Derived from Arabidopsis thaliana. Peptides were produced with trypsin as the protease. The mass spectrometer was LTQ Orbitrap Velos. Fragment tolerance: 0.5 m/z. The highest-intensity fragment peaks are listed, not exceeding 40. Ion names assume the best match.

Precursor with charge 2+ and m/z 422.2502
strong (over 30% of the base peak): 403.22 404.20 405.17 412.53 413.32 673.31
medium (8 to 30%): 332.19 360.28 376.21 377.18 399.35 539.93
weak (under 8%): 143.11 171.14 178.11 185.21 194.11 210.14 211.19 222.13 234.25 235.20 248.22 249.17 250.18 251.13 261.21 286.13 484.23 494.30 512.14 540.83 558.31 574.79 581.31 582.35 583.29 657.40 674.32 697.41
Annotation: 261.21 is y3 +GGK, 332.19 is y4 +A, 558.31 is y6 +LI, 673.31 is y7 +D, 171.14 is b2 +GI, 286.13 is b3 +D, 399.35 is b4 +L, 583.29 is b6 +IA, 697.41 is b8 +GG, 494.30 is b5-H2O, 143.11 is a2, 413.32 is p-H2O²⁺, 674.32 is y7 isotope
Assignment: GIDLIAGGK
Reliability: 85%
Mods: none
Precursor error: -0.4 ppm
Precursor neutral mass: 842.486 Da
Order not fixed by the main ion series: G1-I2